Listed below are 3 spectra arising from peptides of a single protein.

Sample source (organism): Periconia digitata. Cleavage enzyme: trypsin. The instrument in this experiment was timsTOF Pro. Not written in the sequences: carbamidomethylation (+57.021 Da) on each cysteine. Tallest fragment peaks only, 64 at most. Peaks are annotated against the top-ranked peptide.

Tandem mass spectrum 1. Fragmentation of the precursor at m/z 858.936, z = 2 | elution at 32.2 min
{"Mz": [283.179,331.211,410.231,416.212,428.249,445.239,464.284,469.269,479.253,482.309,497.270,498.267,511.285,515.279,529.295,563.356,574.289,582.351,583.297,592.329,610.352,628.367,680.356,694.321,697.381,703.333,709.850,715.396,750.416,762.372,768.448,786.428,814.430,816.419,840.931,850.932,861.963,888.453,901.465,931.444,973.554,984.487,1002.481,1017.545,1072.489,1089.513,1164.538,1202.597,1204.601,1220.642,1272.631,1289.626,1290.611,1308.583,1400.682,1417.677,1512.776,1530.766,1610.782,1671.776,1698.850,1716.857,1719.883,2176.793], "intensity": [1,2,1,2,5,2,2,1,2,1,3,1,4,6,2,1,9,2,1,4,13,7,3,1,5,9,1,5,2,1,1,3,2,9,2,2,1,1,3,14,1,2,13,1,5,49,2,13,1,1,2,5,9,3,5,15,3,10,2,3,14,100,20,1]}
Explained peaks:
331.21 → y3
416.21 → int(SIQS)
428.25 → b4
497.27 → b5-H2O
515.28 → b5
574.29 → y5
610.35 → b6-H2O
628.37 → b6
697.38 → b7-H2O
703.33 → y6
715.40 → b7
786.43 → b8
816.42 → y7
901.47 → b9
931.44 → y8
1002.48 → y9
1072.49 → y10-NH3
1089.51 → y10
1202.60 → y11
1272.63 → b12
1289.63 → y12
1417.68 → y13
1512.78 → y14-H2O
1530.77 → y14
Putative peptide: VSIQSISADIEENGVR (99%)

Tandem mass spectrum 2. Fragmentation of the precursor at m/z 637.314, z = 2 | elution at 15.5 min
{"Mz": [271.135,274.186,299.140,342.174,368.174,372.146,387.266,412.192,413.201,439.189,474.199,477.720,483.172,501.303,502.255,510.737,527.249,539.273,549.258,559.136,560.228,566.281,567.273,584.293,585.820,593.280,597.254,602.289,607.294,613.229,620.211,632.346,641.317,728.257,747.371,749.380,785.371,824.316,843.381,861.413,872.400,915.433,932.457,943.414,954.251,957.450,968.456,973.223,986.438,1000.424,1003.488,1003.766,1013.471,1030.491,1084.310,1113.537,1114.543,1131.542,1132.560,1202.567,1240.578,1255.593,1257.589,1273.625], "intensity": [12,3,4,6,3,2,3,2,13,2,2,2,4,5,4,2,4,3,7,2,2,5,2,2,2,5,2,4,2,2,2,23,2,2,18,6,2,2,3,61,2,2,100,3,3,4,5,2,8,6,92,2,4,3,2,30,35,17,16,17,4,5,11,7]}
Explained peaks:
271.14 → b3
274.19 → y2
342.17 → b4
372.15 → int(AAND)
387.27 → y3
413.20 → b5
474.20 → int(DMNI)
501.30 → y4
502.26 → y9^2
527.25 → b6
566.28 → y10^2
593.28 → y11-NH3^2
632.35 → y5
747.37 → y6
861.41 → y7
915.43 → y8-NH3
932.46 → y8
1000.42 → b10
1003.49 → y9
1113.54 → y10-H2O
1114.54 → y10-H2O M+1
1131.54 → y10
1202.57 → y11
Putative peptide: AAQAANDMNIVR (99%)

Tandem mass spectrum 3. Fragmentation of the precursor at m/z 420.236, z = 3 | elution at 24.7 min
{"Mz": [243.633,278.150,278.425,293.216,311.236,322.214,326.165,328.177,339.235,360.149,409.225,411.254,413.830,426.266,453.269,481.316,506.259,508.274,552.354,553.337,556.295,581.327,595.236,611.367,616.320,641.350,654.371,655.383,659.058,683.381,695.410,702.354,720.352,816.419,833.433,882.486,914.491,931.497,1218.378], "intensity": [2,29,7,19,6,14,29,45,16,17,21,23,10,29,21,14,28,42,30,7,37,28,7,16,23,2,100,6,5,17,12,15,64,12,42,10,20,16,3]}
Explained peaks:
278.15 → y2
326.17 → int(PLD)
339.24 → int(LKP)
426.27 → b4
506.26 → y4
654.37 → b6
720.35 → y6
833.43 → y7
882.49 → b8
Putative peptide: SLKPLDVEVMK (99%)

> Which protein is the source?
Septin-type G domain-containing protein (PDIGIT_LOCUS218, A0A9W4TZ78).

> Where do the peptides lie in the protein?
AAQAANDMNIVR (27-38), VSIQSISADIEENGVR (106-121), SLKPLDVEVMK (186-196).

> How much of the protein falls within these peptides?
39 of the 436 residues, or 9%.